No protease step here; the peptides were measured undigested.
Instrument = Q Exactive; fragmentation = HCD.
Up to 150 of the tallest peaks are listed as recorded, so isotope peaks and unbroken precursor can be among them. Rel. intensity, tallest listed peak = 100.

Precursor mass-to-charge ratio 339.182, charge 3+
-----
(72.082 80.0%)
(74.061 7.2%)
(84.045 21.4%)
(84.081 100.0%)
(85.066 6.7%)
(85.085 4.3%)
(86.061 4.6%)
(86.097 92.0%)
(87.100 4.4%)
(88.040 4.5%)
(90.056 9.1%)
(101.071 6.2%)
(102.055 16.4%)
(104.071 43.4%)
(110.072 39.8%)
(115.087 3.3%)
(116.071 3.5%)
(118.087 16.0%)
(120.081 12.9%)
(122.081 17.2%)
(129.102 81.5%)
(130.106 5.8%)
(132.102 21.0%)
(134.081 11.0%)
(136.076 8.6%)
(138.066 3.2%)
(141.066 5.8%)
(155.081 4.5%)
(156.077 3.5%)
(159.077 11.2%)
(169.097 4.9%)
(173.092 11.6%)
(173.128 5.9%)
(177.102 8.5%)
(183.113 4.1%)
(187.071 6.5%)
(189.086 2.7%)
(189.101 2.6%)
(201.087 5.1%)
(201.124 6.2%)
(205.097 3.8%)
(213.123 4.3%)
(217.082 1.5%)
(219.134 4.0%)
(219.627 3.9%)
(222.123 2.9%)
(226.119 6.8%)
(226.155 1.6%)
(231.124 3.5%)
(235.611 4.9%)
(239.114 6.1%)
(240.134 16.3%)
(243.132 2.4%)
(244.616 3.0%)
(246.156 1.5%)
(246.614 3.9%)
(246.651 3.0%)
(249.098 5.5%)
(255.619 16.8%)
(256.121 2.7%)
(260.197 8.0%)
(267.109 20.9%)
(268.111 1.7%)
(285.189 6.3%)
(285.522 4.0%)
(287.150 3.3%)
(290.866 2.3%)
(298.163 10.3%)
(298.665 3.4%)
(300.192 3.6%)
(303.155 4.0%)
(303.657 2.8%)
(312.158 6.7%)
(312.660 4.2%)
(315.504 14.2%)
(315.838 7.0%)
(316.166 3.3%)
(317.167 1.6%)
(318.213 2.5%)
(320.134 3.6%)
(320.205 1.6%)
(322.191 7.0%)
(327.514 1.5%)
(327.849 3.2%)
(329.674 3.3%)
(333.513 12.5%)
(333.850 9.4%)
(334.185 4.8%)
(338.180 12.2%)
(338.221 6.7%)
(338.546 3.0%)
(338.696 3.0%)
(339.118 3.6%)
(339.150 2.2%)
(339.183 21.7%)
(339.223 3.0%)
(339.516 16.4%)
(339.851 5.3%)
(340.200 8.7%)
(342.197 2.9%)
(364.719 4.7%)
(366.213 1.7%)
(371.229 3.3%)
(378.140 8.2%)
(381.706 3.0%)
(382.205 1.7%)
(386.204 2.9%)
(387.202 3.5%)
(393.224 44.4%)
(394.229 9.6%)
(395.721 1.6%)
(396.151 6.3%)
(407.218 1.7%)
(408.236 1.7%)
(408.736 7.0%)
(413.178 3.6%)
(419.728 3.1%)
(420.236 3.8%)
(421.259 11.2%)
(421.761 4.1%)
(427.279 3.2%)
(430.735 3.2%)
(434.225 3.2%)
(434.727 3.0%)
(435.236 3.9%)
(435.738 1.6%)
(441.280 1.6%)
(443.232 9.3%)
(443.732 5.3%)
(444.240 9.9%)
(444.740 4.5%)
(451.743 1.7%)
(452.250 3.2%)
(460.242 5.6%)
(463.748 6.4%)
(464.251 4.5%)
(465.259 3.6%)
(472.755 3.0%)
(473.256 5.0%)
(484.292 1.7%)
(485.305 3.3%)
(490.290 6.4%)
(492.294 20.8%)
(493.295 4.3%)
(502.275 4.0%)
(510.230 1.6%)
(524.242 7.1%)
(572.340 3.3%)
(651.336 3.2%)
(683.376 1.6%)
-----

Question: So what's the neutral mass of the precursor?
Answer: Mass (neutral) 1014.524 Da, computed as (m/z − 1.00728) × 3.

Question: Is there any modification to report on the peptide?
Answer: Modifications to report: none.

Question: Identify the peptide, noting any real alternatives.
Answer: HEEKVFRA
Estimated confidence: 0.98

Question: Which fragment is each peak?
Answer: 72.082 is imm. V, 84.045 is imm. E-H2O, 84.081 is imm. K-NH3, 85.085 is imm. K-NH3 M+1, 90.056 is y1, 102.055 is imm. E, 110.072 is imm. H, 120.081 is imm. F, 239.114 is a2, 246.156 is y2, 246.651 is y4++, 249.098 is b2-H2O, 267.109 is b2, 268.111 is b2 M+1, 303.155 is b5-H2O++, 303.657 is b5-H2O++ M+1, 312.158 is b5++, 312.660 is b5++ M+1, 339.183 is precursor+++, 339.516 is precursor+++ M+1, 339.851 is precursor+++ M+2, 366.213 is y6-H2O++, 378.140 is b3-H2O, 393.224 is y3, 394.229 is y3 M+1, 396.151 is b3, 430.735 is y7-H2O++, 463.748 is b7++, 464.251 is b7++ M+1, 492.294 is y4, 493.295 is y4 M+1, 524.242 is b4

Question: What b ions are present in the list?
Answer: b2, b3, b4, b5 and b7.

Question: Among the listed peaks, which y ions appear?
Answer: y1, y2, y3 and y4.